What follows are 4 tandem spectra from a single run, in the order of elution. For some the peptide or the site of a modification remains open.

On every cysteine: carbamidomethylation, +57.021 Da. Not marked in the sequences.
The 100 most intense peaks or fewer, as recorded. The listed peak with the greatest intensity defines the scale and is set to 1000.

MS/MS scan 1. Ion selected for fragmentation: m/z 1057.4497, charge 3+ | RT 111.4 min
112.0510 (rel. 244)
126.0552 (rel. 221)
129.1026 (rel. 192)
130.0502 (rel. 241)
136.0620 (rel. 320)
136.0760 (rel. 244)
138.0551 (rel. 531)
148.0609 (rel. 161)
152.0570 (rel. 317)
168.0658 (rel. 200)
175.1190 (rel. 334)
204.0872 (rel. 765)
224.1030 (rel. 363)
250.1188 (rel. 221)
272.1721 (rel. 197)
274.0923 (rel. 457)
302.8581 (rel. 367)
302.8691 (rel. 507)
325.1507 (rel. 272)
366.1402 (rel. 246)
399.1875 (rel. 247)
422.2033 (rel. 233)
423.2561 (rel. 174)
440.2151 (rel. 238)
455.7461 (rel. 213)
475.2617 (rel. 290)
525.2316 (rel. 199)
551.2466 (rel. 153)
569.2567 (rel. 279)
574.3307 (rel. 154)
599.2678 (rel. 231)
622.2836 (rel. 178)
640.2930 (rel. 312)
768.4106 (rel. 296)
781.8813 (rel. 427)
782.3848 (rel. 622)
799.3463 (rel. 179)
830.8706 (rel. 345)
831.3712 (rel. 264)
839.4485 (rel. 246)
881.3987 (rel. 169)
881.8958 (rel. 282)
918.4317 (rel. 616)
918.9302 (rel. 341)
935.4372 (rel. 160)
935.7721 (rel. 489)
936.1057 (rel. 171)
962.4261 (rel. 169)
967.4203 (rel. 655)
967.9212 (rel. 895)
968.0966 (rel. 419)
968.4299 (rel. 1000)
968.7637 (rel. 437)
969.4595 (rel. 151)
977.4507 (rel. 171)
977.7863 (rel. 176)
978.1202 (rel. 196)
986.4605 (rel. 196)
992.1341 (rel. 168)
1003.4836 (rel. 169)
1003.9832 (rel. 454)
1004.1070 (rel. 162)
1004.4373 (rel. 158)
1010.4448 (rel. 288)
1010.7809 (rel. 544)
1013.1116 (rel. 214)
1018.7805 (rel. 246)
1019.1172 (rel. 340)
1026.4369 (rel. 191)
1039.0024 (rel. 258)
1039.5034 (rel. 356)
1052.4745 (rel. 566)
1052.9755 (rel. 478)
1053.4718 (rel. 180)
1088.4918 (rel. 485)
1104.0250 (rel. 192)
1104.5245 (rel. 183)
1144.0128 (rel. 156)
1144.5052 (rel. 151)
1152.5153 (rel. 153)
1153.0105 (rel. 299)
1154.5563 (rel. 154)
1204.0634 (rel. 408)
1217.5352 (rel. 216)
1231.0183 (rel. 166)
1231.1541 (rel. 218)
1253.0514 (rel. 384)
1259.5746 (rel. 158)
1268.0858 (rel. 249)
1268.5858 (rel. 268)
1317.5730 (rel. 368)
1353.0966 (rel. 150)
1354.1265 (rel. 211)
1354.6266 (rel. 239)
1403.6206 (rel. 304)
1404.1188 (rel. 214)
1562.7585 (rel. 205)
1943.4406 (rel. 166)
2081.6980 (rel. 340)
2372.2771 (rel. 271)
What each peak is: y1 at 175.1190, PTAE internal at 399.1875, b5-H3PO4 at 440.2151, y9++ at 455.7461, y4 at 475.2617, b6-H3PO4 at 569.2567, y5 at 574.3307, PTAEAE internal at 599.2678, b7-H3PO4 at 640.2930, y7 at 768.4106, y15-H3PO4++ at 781.8813, y15-H3PO4++ 13C at 782.3848, y15++ at 830.8706, y15++ 13C at 831.3712, y8 at 839.4485, y16++ at 881.3987, y16++ 13C at 881.8958, y18-H3PO4++ at 918.4317, y18-H3PO4++ 13C at 918.9302, y18++ at 967.4203, y18++ 13C at 967.9212, y28+++ at 968.0966, y28+++ 13C at 968.4299, y28+++ 13C2 at 968.7637, y20-H3PO4++ at 1003.4836, b11-H3PO4 at 1026.4369, y21-H3PO4++ at 1039.0024, y21-H3PO4++ 13C at 1039.5034, y20++ at 1052.4745, y20++ 13C at 1052.9755, y20++ 13C2 at 1053.4718, y22++ at 1152.5153, y22++ 13C at 1153.0105, y11 at 1154.5563, y25-H3PO4++ at 1268.0858, y25-H3PO4++ 13C at 1268.5858, y27-H3PO4++ at 1354.1265, y27-H3PO4++ 13C at 1354.6266, y15-H3PO4 at 1562.7585
Candidate peptides:
1. S[Phospho]TPTAEAEEAGIGDTPS[Phospho]LEDEAAGHVTQAR	55%
2. ST[Phospho]PTAEAEEAGIGDTPS[Phospho]LEDEAAGHVTQAR	35%
These differ only in where the modification sits.

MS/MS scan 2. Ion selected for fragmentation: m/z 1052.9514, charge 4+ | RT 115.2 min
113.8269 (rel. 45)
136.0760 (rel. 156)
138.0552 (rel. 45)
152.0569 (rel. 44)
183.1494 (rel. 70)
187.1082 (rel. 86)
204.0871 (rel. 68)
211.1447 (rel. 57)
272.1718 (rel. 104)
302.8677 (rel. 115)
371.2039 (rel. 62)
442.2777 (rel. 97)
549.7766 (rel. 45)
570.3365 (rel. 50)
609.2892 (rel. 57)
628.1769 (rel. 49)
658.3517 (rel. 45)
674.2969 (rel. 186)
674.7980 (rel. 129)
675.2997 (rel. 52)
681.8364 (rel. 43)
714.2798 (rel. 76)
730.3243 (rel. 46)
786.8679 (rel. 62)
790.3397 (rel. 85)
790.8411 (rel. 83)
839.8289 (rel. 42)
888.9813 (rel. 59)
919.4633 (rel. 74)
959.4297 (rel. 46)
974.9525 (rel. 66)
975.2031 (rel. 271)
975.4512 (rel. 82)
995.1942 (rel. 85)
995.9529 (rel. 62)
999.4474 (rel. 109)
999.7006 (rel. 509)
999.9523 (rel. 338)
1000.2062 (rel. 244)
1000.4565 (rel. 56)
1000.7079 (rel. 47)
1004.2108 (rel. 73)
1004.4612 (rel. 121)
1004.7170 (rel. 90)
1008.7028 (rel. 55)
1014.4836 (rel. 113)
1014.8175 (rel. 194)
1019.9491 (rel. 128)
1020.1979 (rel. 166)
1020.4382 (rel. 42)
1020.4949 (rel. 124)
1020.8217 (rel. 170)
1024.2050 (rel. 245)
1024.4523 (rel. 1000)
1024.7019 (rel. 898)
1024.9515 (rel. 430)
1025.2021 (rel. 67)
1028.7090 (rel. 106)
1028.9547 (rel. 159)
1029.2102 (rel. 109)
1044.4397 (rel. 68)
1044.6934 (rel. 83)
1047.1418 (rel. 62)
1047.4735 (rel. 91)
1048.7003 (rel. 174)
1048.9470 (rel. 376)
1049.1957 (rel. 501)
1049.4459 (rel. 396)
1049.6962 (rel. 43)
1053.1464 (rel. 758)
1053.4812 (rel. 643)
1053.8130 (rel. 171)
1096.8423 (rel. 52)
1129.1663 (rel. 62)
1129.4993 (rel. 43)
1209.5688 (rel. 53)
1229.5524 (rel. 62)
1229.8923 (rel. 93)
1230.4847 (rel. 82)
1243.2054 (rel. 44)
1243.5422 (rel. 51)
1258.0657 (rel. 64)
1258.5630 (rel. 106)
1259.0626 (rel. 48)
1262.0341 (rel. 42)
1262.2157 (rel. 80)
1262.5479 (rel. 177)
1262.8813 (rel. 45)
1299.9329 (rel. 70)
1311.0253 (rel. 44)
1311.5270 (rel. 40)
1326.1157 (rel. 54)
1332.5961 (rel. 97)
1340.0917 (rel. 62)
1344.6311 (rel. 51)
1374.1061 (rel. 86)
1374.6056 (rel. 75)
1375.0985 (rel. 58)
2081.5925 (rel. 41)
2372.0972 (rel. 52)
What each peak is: Imm-Y at 136.0760, y3 at 371.2039, b5-NH3 at 628.1769, y6 at 658.3517, y12++ at 674.2969, y12++ 13C at 674.7980, y12++ 13C2 at 675.2997, b14-NH3++ at 730.3243, b15-NH3++ at 786.8679, y14-H3PO4++ at 790.3397, y14-H3PO4++ 13C at 790.8411, b19++ at 995.9529, precursor-NH3++++ at 1048.7003, precursor-NH3++++ 13C at 1048.9470, precursor-NH3++++ 13C2 at 1049.1957, precursor-NH3++++ 13C3 at 1049.4459, b24-NH3++ at 1258.0657, b24-NH3++ 13C at 1258.5630, b24-NH3++ 13C2 at 1259.0626
Candidate peptides:
1. QS[Phospho]PDHPTVGAGVLHITENGPTEVDYS[Phospho]PSDM[Oxidation]QDSSLSHK	35%
2. QS[Phospho]PDHPTVGAGVLHITENGPTEVDYSPS[Phospho]DM[Oxidation]QDSSLSHK	20%
These differ only in where the modification sits.

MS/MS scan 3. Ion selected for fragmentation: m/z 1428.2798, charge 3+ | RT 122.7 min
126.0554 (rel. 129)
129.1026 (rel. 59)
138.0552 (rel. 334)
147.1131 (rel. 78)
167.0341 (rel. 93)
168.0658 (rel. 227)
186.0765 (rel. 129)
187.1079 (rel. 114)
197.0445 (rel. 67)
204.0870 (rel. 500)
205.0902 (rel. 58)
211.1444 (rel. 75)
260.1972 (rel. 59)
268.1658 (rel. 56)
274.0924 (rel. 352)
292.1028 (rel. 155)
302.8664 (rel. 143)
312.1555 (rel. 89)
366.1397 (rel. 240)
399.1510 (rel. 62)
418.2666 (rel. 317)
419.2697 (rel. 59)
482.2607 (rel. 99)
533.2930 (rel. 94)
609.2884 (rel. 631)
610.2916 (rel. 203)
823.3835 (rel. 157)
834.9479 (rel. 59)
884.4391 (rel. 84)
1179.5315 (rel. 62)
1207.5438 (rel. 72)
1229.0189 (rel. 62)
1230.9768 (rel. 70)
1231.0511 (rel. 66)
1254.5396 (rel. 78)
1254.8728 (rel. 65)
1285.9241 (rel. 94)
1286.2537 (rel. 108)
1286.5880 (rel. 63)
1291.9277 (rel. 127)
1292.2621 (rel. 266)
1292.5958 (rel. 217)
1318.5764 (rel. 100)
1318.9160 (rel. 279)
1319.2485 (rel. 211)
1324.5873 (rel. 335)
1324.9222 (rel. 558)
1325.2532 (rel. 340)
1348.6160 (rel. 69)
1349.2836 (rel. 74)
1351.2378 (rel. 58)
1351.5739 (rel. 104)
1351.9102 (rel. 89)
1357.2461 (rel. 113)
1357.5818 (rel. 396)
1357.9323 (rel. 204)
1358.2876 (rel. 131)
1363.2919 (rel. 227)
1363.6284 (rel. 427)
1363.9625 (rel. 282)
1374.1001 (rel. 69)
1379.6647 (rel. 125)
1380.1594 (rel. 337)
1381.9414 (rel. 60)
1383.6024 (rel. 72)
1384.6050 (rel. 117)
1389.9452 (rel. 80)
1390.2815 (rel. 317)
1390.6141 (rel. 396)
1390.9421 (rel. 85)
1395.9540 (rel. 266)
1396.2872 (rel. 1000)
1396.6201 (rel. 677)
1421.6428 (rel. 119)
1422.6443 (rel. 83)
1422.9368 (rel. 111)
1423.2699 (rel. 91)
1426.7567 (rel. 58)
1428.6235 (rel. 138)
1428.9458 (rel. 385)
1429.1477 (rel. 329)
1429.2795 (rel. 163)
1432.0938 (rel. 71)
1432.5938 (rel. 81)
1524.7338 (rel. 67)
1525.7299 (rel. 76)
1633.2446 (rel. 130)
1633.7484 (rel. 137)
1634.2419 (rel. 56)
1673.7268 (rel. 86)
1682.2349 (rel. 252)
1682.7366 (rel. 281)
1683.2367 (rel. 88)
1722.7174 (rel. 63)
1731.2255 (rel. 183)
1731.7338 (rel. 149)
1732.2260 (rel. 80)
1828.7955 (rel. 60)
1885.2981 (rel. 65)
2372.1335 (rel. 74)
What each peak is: y1-H2O at 129.1026, y1 at 147.1131, a2 at 187.1079, y2 at 260.1972, b3 at 312.1555, y4 at 418.2666, y4 13C at 419.2697, b5 at 482.2607, y5 at 533.2930, b8 at 823.3835, y16-H3PO4++ at 834.9479, y21-H3PO4++ at 1179.5315, b13 at 1421.6428, b13 13C at 1422.6443, y14 at 1524.7338, y14 13C at 1525.7299
Candidate peptides:
1. DVPLGPEDPKEEDGSFDYS[Phospho]DEDNKPLQGSQTS[Phospho]LDGTIK	30%
2. DVPLGPEDPKEEDGSFDY[Phospho]SDEDNKPLQGSQTS[Phospho]LDGTIK	20%
3. DVPLGPEDPKEEDGSFDYS[Phospho]DEDNKPLQGSQT[Phospho]SLDGTIK	15%
4. DVPLGPEDPKEEDGSFDY[Phospho]SDEDNKPLQGSQT[Phospho]SLDGTIK	10%
These differ only in where the modification sits.

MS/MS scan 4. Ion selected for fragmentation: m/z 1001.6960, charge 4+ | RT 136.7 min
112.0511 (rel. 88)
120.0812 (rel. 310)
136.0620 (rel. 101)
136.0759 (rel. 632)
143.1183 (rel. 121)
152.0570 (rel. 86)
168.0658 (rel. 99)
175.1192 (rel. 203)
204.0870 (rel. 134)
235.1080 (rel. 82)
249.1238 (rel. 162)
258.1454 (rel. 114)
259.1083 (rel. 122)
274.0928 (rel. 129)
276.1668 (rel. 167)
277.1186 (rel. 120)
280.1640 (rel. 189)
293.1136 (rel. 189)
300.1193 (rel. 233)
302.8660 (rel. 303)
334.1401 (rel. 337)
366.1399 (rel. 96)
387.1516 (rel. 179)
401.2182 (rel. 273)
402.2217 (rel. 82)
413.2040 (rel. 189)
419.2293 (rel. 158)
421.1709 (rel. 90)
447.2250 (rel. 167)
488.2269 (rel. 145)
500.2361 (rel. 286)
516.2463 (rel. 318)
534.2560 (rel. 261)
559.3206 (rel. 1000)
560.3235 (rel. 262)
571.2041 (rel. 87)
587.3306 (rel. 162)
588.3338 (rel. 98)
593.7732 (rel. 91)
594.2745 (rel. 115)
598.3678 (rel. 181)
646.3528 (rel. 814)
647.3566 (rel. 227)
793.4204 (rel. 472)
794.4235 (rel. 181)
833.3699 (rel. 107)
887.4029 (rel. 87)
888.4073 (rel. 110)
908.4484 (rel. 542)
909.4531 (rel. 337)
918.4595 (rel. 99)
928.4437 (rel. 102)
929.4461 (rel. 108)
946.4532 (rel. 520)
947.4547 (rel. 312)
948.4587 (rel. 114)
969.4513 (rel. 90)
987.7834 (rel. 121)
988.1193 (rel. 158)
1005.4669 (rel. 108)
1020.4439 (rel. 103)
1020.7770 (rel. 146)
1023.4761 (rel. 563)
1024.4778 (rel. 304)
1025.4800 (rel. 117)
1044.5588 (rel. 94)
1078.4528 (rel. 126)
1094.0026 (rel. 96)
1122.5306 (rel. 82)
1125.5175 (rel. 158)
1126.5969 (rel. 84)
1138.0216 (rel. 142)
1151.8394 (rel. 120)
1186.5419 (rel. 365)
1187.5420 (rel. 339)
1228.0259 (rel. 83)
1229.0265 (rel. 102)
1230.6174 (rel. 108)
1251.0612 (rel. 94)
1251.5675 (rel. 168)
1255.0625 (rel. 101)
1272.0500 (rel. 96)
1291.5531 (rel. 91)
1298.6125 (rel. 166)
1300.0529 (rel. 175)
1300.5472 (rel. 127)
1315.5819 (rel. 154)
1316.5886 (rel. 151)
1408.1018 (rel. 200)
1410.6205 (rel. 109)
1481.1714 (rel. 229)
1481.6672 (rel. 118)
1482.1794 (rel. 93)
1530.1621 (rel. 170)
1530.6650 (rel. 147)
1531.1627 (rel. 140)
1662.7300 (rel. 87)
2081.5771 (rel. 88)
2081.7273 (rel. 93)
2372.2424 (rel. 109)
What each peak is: Imm-F at 120.0812, Imm-Y at 136.0759, y1 at 175.1192, FS internal at 235.1080, a2 at 249.1238, GIS internal at 258.1454, b2-H2O at 259.1083, y2 at 276.1668, b2 at 277.1186, y5++ at 280.1640, YE internal at 293.1136, PSD internal at 300.1193, b3 at 334.1401, SPSD internal at 387.1516, PSDI internal at 413.2040, a4 at 419.2293, b4 at 447.2250, b5-H2O at 516.2463, b5 at 534.2560, y5 at 559.3206, y5 13C at 560.3235, YEYD internal at 571.2041, y10++ at 593.7732, y10++ 13C at 594.2745, y6 at 646.3528, y6 13C at 647.3566, y7 at 793.4204, y7 13C at 794.4235, b8 at 833.3699, y8 at 908.4484, y8 13C at 909.4531, a9 at 918.4595, b9-H2O at 928.4437, b9-H2O 13C at 929.4461, b9 at 946.4532, b9 13C at 947.4547, b9 13C2 at 948.4587, y9-H2O at 1005.4669, y9 at 1023.4761, y9 13C at 1024.4778, y9 13C2 at 1025.4800, b22-H3PO4++ at 1122.5306, y10 at 1186.5419, y10 13C at 1187.5420, y21++ at 1228.0259, y23-H3PO4++ at 1251.0612, y23-H3PO4++ 13C at 1251.5675, b24-NH3++ at 1255.0625, y23-NH3++ at 1291.5531, y23++ at 1300.0529, y23++ 13C at 1300.5472, y11 at 1315.5819, y11 13C at 1316.5886, y14 at 1662.7300
Candidate peptides:
1. EFGISPSDIPFSQGSGSRPDLS[Phospho]PSYEYDDFSPSVTR	70%
2. EFGISPSDIPFSQGSGS[Phospho]RPDLSPSYEYDDFSPSVTR	25%
These differ only in where the modification sits.

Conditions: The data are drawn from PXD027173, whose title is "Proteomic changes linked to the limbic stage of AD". In terms of species, the sample is from Homo sapiens. Conditions of this sample: material: brain tissue, entorhinal cortex; clinical group: Alzheimer's disease (Braak stage III-IV); extract: Fe(III)-IMAC phosphopeptide enrichment. The digestion used trypsin. MS2 spectra: HCD, acquired on Q Exactive HF.